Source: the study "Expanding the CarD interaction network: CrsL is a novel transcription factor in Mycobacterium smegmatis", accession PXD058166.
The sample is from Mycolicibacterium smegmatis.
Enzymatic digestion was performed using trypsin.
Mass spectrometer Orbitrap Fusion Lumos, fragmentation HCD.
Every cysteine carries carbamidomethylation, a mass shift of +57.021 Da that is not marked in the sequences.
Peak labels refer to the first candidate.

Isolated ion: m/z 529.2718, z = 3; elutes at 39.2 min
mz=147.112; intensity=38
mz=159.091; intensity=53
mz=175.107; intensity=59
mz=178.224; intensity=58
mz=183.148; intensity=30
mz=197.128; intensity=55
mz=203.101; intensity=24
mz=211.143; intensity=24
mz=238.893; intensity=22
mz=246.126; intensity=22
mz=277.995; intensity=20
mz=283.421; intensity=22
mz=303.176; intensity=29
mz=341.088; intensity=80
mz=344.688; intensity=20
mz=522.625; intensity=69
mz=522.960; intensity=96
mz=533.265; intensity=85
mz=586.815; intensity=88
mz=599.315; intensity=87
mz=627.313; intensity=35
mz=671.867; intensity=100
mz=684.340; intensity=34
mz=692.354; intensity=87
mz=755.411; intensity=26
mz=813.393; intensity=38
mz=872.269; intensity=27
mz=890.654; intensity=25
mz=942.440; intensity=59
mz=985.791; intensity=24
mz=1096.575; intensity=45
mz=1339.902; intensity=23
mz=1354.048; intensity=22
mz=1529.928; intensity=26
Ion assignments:
| m/z | ion |
|---|---|
| 147.112 | y1 +K |
| 627.313 | y5 |
| 755.411 | y6 +K |
| 1096.575 | y11 |
| 599.315 | y12++ +T |
| 692.354 | y13++ +W |
| 203.101 | b2 +TT |
| 813.393 | b9-H2O |
| 175.107 | a2 |
| 159.091 | immonium W |
Best match: TTWTGAGGVKGFFEK
Confidence in the match: high
Calculated monoisotopic mass: 1584.7936 Da
Protein: KanY protein (MSMEI_6117, I7FUI2)
Position in protein: 107-121
Protein's organism: Mycolicibacterium smegmatis
Observed mass: 1584.794 Da